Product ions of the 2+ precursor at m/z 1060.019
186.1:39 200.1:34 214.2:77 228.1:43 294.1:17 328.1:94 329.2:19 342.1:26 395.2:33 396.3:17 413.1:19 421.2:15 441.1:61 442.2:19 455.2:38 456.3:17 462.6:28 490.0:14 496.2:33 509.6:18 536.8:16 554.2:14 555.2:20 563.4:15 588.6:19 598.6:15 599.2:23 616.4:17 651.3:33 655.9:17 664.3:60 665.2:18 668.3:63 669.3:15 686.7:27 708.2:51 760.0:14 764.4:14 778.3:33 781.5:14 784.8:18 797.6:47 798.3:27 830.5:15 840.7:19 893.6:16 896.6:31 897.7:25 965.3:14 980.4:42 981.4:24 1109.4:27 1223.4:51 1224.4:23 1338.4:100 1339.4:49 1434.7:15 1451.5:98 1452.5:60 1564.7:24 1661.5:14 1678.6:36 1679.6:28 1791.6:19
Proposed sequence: NVNINLLDNESDNPATTFK (confident, 99%)
Modifications: none
Molecular formula: C90H143N25O34
Monoisotopic mass: 2118.0229 Da
Bonds covered: 15 of 18
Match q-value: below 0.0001
Neutral mass: 2118.023 Da
Residues whose order the peaks leave open: N1-V2, P14-A15, F18-K19
Peak identities:
186.1 39 a2
200.1 34 ?
214.2 77 b2
228.1 43 ?
294.1 17 y2
328.1 94 b3
329.2 19 ?
342.1 26 ?
395.2 33 y3
396.3 17 ?
413.1 19 a4
421.2 15 ?
441.1 61 b4
442.2 19 b4 13C
455.2 38 ?
456.3 17 ?
462.6 28 ?
490.0 14 ?
496.2 33 y4
509.6 18 ?
536.8 16 ?
554.2 14 ?
555.2 20 b5
563.4 15 ?
588.6 19 ?
598.6 15 ?
599.2 23 ?
616.4 17 ?
651.3 33 b6-NH3
655.9 17 ?
664.3 60 y6
665.2 18 y6 13C
668.3 63 b6
669.3 15 b6 13C
686.7 27 ?
708.2 51 ?
760.0 14 ?
764.4 14 b7-NH3
778.3 33 y7
781.5 14 b7
784.8 18 ?
797.6 47 ?
798.3 27 ?
830.5 15 ?
840.7 19 ?
893.6 16 y8
896.6 31 y16(2+) or b8
897.7 25 ?
965.3 14 ?
980.4 42 y9
981.4 24 y9 13C
1109.4 27 y10
1223.4 51 y11
1224.4 23 y11 13C
1338.4 100 y12
1339.4 49 y12 13C
1434.7 15 y13-NH3
1451.5 98 y13
1452.5 60 y13 13C
1564.7 24 y14
1661.5 14 ?
1678.6 36 y15
1679.6 28 y15 13C
1791.6 19 y16

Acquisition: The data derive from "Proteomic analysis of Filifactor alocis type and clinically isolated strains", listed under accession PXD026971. Organism: Filifactor alocis. Protein cleavage by trypsin. Instrument: Orbitrap Fusion, HCD. Fragments were measured at unit resolution, so match them within 0.5 m/z.